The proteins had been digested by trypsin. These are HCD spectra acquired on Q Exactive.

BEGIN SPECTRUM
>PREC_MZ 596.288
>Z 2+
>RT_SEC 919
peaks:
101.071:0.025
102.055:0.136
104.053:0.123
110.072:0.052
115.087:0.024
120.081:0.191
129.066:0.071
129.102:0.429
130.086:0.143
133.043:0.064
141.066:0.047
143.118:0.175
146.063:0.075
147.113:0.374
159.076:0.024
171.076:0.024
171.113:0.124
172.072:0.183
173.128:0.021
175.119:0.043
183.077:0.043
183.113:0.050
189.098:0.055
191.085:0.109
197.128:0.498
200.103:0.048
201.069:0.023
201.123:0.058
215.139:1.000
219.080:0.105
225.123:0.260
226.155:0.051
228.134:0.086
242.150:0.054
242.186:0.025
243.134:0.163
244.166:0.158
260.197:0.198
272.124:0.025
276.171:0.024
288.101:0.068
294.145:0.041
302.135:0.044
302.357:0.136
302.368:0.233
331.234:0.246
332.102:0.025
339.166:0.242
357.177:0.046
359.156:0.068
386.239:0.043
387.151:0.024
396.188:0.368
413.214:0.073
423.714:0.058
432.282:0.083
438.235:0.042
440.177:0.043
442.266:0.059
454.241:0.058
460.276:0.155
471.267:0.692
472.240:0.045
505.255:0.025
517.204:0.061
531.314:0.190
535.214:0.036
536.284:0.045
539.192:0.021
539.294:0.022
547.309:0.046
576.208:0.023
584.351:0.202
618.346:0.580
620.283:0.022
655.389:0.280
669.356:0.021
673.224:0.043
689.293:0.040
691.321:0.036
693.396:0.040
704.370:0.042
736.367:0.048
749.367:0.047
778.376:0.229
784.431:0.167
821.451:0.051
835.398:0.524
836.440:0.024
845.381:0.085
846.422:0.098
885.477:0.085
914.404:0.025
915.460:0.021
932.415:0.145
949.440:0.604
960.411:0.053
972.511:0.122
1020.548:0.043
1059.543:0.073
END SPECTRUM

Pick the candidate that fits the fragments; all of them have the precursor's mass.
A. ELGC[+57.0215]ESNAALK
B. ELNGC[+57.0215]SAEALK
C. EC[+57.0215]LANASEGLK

B, which is ELNGC[+57.0215]SAEALK. The b and y ion matches total 5 for A, 11 for B and 2 for C.

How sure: 0.99
What each peak is: a1 at 102.055 | y1-H2O at 129.102 | y1-NH3 at 130.086 | imm C(cam) at 133.043 | int SA-H2O at 141.066 | y1 at 147.113 | int SA at 159.076 | int NG at 172.072 | a2 at 215.139 | b2-H2O at 225.123 | int LN at 228.134 | y2-H2O at 242.186 | b2 at 243.134 | y2 at 260.197 | int AEA at 272.124 | y3 at 331.234 | int NGC[+57.0215] at 332.102 | b3-H2O at 339.166 | b3 at 357.177 | int SAEA at 359.156 | b4-H2O at 396.188 | y4-H2O at 442.266 | y4 at 460.276 | y5 at 531.314 | y6 at 618.346 | y7 at 778.376 | y8 at 835.398 | y9-NH3 at 932.415 | y9 at 949.440
Apparently also in the isolation window: FKKPPINNPSDDATIK, 3+, precursor 595.66. Ions: b2 at 276.171 | y4 at 432.282 | y5 at 547.309 | y7 at 749.367 | y8 at 846.422